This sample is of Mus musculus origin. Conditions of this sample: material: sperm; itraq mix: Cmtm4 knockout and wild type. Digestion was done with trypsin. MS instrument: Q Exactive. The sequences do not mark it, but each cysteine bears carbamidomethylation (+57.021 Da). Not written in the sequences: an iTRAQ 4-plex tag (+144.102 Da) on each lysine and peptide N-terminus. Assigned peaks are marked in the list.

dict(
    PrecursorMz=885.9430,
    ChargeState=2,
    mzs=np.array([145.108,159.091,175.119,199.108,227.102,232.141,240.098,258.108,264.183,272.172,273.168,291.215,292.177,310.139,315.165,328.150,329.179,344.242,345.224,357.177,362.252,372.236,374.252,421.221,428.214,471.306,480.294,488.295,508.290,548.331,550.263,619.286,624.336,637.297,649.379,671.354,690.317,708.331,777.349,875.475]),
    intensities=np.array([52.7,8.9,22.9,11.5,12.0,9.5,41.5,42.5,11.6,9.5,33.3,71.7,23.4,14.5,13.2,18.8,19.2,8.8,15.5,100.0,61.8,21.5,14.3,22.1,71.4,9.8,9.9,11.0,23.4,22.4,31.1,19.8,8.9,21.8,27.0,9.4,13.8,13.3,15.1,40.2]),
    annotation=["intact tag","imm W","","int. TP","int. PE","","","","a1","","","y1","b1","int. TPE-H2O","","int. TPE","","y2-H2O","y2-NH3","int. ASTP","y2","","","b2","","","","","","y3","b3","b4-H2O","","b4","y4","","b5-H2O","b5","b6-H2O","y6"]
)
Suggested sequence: FEESASTPETWAK
Estimated probability: 0.99
Next best: none found
Molecular formula: C74[13C]6H119N17[15N]2O26; Monoisotopic mass: 1769.8716 Da; Precursor mass error: -0.1 ppm; Backbone bonds with an ion: 10 of 12; Source protein: Tektin-4 (Tekt4, Q149S1); Residues: 247-259; Observed mass: 1769.871 Da